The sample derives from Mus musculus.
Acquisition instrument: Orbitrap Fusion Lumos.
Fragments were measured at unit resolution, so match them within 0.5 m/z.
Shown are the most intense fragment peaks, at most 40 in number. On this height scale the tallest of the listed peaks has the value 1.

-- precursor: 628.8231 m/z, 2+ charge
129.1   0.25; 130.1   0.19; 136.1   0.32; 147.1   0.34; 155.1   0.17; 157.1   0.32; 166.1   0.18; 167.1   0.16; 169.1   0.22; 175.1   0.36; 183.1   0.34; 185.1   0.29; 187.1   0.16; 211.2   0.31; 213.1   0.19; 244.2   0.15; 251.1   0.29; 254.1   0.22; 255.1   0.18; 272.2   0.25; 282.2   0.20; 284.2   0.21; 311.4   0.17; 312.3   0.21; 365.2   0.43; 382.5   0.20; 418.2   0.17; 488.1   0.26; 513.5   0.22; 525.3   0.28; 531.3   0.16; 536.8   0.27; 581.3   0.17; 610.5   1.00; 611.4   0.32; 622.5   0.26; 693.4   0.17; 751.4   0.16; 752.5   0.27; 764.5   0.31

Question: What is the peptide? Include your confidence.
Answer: LAPLAT[+79.9663]PPGSPR (almost certain)

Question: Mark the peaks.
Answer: y1 +R 175.1; y2 +P 272.2; y6 610.5; y10²⁺ 536.8; b2 +LA 185.1; b3 +P 282.2; y7-H3PO4 693.4; y8-H3PO4 764.5; a2 or y1-H2O 157.1; a3 or y2-H2O 254.1; y6+i 611.4